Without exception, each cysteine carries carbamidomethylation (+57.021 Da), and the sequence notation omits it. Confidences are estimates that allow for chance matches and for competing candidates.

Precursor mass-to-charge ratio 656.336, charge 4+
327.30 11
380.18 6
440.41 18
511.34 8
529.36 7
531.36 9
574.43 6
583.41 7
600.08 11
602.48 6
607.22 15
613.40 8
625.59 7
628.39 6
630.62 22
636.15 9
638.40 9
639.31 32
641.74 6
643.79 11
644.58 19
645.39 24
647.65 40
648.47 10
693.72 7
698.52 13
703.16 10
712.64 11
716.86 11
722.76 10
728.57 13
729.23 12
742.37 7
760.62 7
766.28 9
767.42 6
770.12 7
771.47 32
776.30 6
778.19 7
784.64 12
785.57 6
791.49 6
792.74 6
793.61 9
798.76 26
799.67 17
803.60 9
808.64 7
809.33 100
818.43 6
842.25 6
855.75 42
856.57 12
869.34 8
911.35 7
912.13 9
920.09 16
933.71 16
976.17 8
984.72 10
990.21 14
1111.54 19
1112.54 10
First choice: KVVISQEENGDDIDHDALLAEAIK
ID confidence: 0.99
Molecular formula: C112H184N30O42
Calculated mass: 2621.3184 Da
Share of listed intensity explained: 28%
Cleavages seen: 11 of 23
Annotated peaks:
b3	327.30
b4	440.41
y5	531.36
b6-NH3	638.40
y6	644.58
y13++	712.64
y20+++	728.57
y14++	770.12
b7	784.64
b7 isotope	785.57
y15++	798.76
y16++	855.75
y17++	920.09
b17++	933.71
y18++	984.72
b18++	990.21

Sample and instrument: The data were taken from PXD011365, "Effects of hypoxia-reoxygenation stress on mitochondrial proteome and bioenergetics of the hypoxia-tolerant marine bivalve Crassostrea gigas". Organism: Magallana gigas. Conditions of this sample: material: gill mitochondria; extract: phosphoprotein-enriched mitochondrial proteins. Protease used: trypsin. Fragments were measured at unit resolution, so match them within 0.5 m/z.